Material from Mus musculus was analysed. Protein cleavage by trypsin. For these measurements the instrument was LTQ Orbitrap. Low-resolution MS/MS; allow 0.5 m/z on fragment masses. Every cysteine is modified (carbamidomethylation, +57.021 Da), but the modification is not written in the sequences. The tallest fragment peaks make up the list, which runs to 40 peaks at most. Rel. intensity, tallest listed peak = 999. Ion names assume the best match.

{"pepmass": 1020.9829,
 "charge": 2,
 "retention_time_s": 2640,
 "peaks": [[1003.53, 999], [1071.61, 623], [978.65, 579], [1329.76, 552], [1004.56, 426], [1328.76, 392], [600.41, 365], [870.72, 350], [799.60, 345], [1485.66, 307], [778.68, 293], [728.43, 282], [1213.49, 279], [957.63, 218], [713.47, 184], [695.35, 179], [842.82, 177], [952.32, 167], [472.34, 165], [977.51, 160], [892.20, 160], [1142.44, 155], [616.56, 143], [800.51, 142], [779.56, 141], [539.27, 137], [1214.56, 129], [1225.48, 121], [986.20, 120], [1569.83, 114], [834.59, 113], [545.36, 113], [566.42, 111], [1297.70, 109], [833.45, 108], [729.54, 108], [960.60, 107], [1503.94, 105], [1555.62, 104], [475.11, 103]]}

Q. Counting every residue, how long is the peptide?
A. Peptide length = 19 residues.

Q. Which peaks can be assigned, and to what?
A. 472.34 = y3+; 600.41 = y4+; 728.43 = y5+; 799.60 = y6+; 870.72 = y7+; 957.63 = y8+; 1071.61 = y9+; 1328.76 = y12+; 778.68 = y15++; 842.82 = y16++; 892.20 = y17++; 713.47 = b7+; 1569.83 = b16+; 833.45 = y16-H2O++; 539.27 = b5-H2O+; 695.35 = b7-H2O+; 729.54 = y5+ isotope; 800.51 = y6+ isotope

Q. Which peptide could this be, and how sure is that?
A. EEVQAGVDAANSAAQQYQR(+6)
Estimated confidence: 99%
Next best: nothing close

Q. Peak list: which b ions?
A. b7 and b16.

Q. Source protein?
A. Ras GTPase-activating-like protein IQGAP1 (Iqgap1, Q9JKF1), residues 369 to 387; number of other genes with the same peptide: 1.

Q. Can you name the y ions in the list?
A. y3, y4, y5, y6, y7, y8, y9, y12, y15, y16 and y17.